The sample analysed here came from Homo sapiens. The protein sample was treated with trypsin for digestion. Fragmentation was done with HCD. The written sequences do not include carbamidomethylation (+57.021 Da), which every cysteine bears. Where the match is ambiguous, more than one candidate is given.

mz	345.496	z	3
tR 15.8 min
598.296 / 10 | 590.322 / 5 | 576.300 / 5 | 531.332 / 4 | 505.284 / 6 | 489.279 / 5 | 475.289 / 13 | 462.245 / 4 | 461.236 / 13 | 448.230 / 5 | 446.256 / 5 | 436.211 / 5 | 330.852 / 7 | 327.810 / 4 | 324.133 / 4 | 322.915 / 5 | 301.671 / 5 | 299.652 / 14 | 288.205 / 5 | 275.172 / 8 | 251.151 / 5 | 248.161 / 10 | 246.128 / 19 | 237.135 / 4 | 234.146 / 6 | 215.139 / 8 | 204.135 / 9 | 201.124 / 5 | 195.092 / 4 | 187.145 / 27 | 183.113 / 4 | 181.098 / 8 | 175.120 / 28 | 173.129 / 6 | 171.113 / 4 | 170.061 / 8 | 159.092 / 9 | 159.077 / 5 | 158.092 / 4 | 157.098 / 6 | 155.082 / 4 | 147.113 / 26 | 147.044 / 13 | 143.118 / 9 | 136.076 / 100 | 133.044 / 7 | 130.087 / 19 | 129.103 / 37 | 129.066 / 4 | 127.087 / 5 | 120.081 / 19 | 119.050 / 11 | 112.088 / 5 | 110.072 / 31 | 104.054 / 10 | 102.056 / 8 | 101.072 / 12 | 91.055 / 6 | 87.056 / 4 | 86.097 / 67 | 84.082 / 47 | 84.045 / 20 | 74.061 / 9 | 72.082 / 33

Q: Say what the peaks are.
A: y1 +K (147.113); y1 2+ (74.061); y2 +G (204.135); y3 +A (275.172); y5 +GE (461.236); y6 +H (598.296); y6 2+ (299.652); y8 2+ +CL (436.211); y1-H2O (129.103); y1-NH3 (130.087); int(HGE) (324.133); imm E-H2O (84.045); imm K-NH3 (84.082); imm L/I (86.097); imm E (102.056); imm H (110.072); imm C(cam) (133.044); imm Y (136.076)

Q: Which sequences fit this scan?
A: YCLHGEAGK
Certainty: 99%

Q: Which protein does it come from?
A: Sister chromatid cohesion protein PDS5 homolog A (PDS5A, Q29RF7), residues 429 to 437.

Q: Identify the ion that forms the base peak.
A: That's imm Y at m/z 136.076, in other words the immonium ion of tyrosine.

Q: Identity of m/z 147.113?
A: The peak at m/z 147.113 is y1: the last residue (K), charge 1+.

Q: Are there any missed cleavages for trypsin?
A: No missed sites.